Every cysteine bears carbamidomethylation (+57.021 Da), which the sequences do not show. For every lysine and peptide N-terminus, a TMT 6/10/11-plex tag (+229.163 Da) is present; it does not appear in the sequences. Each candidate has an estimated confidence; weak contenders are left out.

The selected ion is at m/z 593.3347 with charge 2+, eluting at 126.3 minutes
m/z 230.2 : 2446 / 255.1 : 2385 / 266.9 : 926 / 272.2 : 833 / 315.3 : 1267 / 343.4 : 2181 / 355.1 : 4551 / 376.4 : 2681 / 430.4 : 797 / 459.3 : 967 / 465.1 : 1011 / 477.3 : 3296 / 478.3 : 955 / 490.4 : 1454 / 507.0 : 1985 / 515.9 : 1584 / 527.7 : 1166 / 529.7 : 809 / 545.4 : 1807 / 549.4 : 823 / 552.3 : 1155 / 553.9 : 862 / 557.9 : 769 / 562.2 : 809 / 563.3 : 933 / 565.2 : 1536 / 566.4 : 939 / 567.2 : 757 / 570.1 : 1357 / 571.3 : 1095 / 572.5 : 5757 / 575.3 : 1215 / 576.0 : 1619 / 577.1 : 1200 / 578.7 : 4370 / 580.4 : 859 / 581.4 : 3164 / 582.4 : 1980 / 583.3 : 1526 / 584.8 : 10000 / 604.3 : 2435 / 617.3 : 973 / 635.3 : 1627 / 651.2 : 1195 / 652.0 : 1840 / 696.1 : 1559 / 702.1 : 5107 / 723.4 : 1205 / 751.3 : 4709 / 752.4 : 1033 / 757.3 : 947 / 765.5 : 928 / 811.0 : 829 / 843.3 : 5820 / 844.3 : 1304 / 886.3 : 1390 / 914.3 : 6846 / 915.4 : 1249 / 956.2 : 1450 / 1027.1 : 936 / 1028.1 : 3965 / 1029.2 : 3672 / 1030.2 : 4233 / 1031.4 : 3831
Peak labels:
272.2	y2
696.1	y5
843.3	y6
490.4	b2
604.3	b3
751.3	b4
914.3	b5
255.1	y2-NH3
565.2	y4-NH3
315.3	a1
752.4	b4 isotope
844.3	y6 isotope
915.4	b5 isotope
Rank 1: IFNFYPR, probability 0.95
PTMs: only the fixed ones | Formula: C56[13C]4H85N12[15N]O12 | Monoisotopic mass: 1184.6545 Da | Precursor error: +0.3 ppm | Intensity explained: 24% | Bonds covered: 5 of 6 | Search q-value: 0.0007 | From protein: Dihydropyrimidinase-related protein 4 (DPYSL4, O14531) | Protein positions: 391-397 | Protein's organism: Homo sapiens | Measured neutral mass: 1184.655 Da | Stretches of unproven order: P6-R7

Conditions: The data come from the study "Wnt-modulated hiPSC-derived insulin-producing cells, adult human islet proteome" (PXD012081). Biological source: Homo sapiens. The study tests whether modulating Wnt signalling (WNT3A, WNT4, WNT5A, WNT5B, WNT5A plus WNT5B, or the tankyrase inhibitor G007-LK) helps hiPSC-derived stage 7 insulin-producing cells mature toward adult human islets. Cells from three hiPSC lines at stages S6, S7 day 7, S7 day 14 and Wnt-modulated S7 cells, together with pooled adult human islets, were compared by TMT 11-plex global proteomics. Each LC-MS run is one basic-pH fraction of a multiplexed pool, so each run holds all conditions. Conditions of this sample: run type: fraction series; material: hiPSC-derived pancreatic endocrine cells and adult pancreatic islets (mixed in TMT pool); extract: basic pH reversed-phase peptide fraction. Enzyme used for proteolysis: trypsin. The measurements used Orbitrap Fusion as the mass spectrometer and CID for fragmentation. The fragment scans are low resolution (about ±0.5 m/z).